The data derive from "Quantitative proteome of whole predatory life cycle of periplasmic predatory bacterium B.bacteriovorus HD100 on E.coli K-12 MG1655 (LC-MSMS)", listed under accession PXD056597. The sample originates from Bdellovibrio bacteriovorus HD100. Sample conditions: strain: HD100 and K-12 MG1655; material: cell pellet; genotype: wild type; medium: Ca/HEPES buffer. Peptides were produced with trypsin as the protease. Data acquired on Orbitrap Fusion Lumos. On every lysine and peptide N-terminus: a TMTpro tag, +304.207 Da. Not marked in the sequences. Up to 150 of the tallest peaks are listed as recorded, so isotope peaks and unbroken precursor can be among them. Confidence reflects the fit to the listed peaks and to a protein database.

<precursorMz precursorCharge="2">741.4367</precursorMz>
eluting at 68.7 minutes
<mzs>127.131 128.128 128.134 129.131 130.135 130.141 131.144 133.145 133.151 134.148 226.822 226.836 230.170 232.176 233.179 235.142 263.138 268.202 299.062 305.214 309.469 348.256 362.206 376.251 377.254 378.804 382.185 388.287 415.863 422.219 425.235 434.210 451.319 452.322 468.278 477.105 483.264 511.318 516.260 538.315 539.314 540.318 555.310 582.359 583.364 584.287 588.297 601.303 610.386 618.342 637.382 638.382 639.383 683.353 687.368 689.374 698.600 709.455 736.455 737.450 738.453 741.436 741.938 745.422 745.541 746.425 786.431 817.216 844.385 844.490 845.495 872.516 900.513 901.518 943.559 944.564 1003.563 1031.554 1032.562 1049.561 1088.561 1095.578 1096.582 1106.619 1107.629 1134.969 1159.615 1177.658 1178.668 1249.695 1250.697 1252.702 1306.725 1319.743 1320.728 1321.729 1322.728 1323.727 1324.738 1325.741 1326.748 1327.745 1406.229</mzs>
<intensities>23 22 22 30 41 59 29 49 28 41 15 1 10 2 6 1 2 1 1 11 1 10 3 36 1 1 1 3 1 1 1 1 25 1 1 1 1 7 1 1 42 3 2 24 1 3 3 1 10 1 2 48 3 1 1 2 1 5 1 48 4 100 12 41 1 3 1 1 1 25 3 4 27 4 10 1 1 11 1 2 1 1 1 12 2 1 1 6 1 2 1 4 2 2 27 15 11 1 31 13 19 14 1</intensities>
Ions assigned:
prec 2+: 741.436
reporter: 130.141
reporter: 133.145
b3: 638.382
b4: 737.450
b2: 539.314
reporter: 134.148
reporter: 130.135
y3: 745.422
b1: 376.251
reporter: 129.131
reporter: 131.144
reporter: 133.151
b5: 900.513
y1: 451.319
y4: 844.490
y2: 582.359
reporter: 127.131
reporter: 128.128
reporter: 128.134
prec 2+ iso1: 741.938
y6: 1106.619
whole tag: 305.214
b6: 1031.554
y5: 943.559
a1: 348.256
a3: 610.386
a2: 511.318
a4: 709.455
a5: 872.516
b4 iso1: 738.453
b5 iso1: 901.518
b3 iso1: 639.383
y3 iso1: 746.425
internal-YVV: 362.206
y4 iso1: 845.495
b2 iso1: 540.318
y6 iso1: 1107.629
internal-YV: 263.138
b6 iso1: 1032.562
a6: 1003.563
y2 iso1: 583.364
y1 iso1: 452.322
b1 iso1: 377.254
y5 iso1: 944.564
internal-YV-CO: 235.142
Peptide: AYVVYMK (prob. 99%)
Modifications: only the fixed ones
Calculated monoisotopic mass: 1480.8609 Da
Error: -1.4 ppm
From protein: Pmm protein (pmm, Q6MRQ8)
Location: 31-37
Order not shown by the fragments: none